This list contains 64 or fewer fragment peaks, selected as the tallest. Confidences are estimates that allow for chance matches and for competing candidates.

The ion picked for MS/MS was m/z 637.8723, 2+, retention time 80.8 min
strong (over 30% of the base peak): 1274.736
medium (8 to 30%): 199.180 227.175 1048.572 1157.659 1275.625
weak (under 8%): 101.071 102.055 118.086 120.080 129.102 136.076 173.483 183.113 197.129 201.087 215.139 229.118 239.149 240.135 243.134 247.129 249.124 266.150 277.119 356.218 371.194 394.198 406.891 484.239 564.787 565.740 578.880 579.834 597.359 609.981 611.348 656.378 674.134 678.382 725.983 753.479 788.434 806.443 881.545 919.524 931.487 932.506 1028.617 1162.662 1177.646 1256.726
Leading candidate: ILEIQKGVFEV (0.99)
Formula: C60H99N13O17
Calculated monoisotopic mass: 1273.7282 Da
Bond coverage: 7 of 10
Source protein: Stress-70 protein, mitochondrial (HSPA9, P38646)
Observed mass: 1273.730 Da
Peaks accounted for: 1274.736 parent; 1157.659 b10; 199.180 a2; 1048.572 y9; 227.175 b2; 881.545 b8; 1028.617 b9; 919.524 y8; 356.218 b3; 120.080 Imm-F; 229.118 y2-H2O; 394.198 y3; 678.382 y6; 247.129 y2; 806.443 y7; 788.434 y7-H2O; 118.086 y1; 102.055 Imm-E; 597.359 b5; 371.194 internal-EIQ; 101.071 Imm-Q

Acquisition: Species sampled: Homo sapiens. The sample: run type: fraction series; strain: SK-N-MC expressing HLA-A*02:01; material: cells; health: Ewing sarcoma; treatment: untreated; extract: HLA class I peptides (bb7.2 immunoprecipitation); fraction: 10. Undigested sample; no protease applied. Acquired on Orbitrap Fusion.